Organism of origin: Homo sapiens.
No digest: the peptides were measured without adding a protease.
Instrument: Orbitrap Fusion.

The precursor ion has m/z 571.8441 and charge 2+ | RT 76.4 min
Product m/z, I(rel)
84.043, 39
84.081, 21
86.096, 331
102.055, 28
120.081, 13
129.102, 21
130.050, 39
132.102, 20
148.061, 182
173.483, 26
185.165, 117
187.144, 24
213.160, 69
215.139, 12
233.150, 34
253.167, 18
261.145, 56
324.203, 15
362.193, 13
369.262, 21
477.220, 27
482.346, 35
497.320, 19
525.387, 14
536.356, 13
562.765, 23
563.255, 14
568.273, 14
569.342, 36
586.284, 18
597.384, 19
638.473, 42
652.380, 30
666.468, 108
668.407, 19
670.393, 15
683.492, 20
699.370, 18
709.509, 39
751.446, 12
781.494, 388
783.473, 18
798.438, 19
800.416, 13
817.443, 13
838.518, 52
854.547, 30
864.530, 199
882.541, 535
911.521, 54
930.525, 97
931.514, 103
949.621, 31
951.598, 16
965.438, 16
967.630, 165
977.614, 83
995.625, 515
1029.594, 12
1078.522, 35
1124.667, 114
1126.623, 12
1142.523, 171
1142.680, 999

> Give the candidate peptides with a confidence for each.
LVLRALDTLE 99%

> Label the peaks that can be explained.
m/z 148.061: y1
m/z 261.145: y2
m/z 362.193: y3
m/z 477.220: y4
m/z 817.443: y7
m/z 930.525: y8
m/z 1029.594: y9
m/z 213.160: b2
m/z 482.346: b4
m/z 666.468: b6
m/z 781.494: b7
m/z 882.541: b8
m/z 995.625: b9
m/z 130.050: y1-H2O
m/z 800.416: y7-NH3
m/z 536.356: b5-NH3
m/z 864.530: b8-H2O
m/z 977.614: b9-H2O
m/z 185.165: a2
m/z 638.473: a6
m/z 854.547: a8
m/z 967.630: a9
m/z 1142.680: precursor
m/z 187.144: internal TL-CO
m/z 215.139: internal TL
m/z 369.262: internal VLR
m/z 84.043: Imm-E-H2O
m/z 86.096: Imm-L/I
m/z 102.055: Imm-E

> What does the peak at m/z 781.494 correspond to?
The signal at m/z 781.494 is annotated b7: the first 7 residues (LVLRALD), charge 1+.

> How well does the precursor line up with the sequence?
The expected m/z is 571.8426, making the error +2.6 ppm.